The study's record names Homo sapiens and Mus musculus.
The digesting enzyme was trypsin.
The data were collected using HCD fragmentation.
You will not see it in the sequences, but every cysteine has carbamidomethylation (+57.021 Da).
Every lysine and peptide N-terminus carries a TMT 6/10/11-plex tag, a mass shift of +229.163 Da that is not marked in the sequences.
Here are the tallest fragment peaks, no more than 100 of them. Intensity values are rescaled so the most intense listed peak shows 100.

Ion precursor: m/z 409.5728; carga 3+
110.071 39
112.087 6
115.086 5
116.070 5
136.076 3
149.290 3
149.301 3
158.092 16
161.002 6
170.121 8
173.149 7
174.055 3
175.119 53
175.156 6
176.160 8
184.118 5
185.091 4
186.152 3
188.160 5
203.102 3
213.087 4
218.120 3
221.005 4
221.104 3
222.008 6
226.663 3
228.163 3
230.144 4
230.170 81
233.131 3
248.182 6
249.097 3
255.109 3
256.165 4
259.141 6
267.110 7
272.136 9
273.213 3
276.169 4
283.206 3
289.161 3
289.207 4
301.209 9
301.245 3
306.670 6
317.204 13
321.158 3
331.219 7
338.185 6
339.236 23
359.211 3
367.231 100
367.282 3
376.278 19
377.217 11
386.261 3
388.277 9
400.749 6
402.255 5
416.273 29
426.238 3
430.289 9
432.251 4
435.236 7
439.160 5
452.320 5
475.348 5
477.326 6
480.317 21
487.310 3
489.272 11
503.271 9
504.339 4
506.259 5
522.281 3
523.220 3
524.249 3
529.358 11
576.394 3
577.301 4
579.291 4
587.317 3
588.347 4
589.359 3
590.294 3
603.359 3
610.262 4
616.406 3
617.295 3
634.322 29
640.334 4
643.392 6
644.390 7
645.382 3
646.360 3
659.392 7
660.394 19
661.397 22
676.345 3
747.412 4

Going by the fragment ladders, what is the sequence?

For precursor m/z 409.5728 and charge 3+: neutral mass 1225.697 Da.

Series: y; read from: C-terminus; start: water plus a proton (19.018):
y1 175.119: +156.101 = R
y2 276.169: +101.050 = T
y3 377.217: +101.048 = T
y4 506.259: +129.042 = E
y5 577.301: +71.042 = A
y6 634.322: +57.021 = G
y7 747.412: +113.090 = L/I
MH+ exceeds the last y ion by 479.29, corresponding to possibly H + L/I, after taking off the terminal +229.16

b series (read from the N-terminus; start 1.007, a proton):
b1 367.231: +366.224 = H with the terminal +229.16
b2 480.317: +113.086 = L/I

The matched sequence, HIIGAETTR, has a theoretical mass of 1225.698 Da. Caveat: nothing in these steps tells L from I.

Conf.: 0.99
Fragment annotation: 367.231: b1 | 230.170: intact tag | 175.119: y1 | 110.071: immonium H | 634.322: y6 | 339.236: a1 | 480.317: b2 | 158.092: y1-NH3 | 377.217: y3 | 259.141: y2-NH3 | 112.087: immonium R-NH3 | 184.118: b1^2 | 452.320: a2 | 506.259: y4 | 276.169: y2 | 577.301: y5 | 747.412: y7 | 617.295: y6-NH3 | 359.211: y3-H2O